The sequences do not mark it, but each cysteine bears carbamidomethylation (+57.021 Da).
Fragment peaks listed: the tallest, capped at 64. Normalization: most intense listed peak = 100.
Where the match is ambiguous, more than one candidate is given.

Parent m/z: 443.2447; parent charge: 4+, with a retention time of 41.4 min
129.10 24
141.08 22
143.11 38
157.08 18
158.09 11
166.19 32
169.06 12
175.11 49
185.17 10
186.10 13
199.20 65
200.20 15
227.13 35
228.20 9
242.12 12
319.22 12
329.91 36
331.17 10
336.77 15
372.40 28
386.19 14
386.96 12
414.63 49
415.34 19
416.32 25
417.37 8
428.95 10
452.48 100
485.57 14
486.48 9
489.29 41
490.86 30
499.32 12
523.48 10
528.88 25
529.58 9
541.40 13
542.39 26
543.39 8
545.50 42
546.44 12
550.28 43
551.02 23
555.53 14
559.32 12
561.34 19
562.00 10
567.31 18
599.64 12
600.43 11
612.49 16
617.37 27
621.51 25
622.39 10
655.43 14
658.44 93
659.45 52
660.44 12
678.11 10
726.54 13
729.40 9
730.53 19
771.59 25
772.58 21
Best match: ANDDLK[+14.0157]ENIAIVERR [good]
Formula: C74H128N24O26
Precursor error: +3.7 ppm
Intensity explained: 22%
Cleavages seen: 7 of 14
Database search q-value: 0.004
Residues whose order the peaks leave open: A1-N2, K6-N8, I9-I11, V12-E13
Fragment annotation: 166.19 y2++ | 169.06 b2-NH3 | 175.11 y1 | 186.10 b2 | 331.17 y2 | 414.63 y10+++ | 428.95 y7++ | 452.48 y11+++ | 559.32 y4 | 621.51 y10++ | 678.11 y11++

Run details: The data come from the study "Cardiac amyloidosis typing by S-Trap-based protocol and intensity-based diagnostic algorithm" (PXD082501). This sample is of Homo sapiens origin. Digestion: trypsin. Data were collected with HCD fragmentation on Orbitrap Fusion. Fragment m/z values are accurate only to about 0.5.